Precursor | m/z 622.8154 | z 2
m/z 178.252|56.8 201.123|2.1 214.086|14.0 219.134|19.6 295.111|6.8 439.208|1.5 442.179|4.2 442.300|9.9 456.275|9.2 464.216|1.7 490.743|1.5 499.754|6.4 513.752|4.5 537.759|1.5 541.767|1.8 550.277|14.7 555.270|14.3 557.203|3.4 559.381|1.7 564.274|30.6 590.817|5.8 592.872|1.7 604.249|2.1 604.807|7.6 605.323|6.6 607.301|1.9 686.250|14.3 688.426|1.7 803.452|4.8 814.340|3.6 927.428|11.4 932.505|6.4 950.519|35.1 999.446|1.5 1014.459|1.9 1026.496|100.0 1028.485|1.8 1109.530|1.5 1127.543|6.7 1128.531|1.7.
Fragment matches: 219.13 = y2 +TV, 559.38 = y5 +KLV, 688.43 = y6 +E, 803.45 = y7 +D, 950.52 = y8 +F, 295.11 = b2 +FM(ox), 442.18 = b3 +F, 557.20 = b4 +D, 686.25 = b5 +E, 814.34 = b6 +K, 927.43 = b7 +L, 464.22 = b7 2+, 1026.50 = b8 +V, 513.75 = b8 2+, 1127.54 = b9 +T, 564.27 = b9 2+, 201.12 = y2-H2O, 932.51 = y8-H2O, 1109.53 = b9-H2O, 555.27 = b9-H2O 2+, 590.82 = precursor-CH4SO 2+, 442.30 = int KLVT
Call: FM(ox)FDEKLVTV
Confidence: high, 99%
Calculated mass: 1243.6159 Da
Precursor error: +0.3 ppm
Intensity explained: 68%
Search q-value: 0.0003
Species: Homo sapiens
Precursor neutral mass: 1243.616 Da
Residues the ladder does not order: F1-M2

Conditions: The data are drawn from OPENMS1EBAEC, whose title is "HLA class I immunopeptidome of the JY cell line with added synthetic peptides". Organism: Homo sapiens. Conditions of this sample: strain: JY cell line. Enzyme field: none; sample not digested. Note that fragmentation was by CID.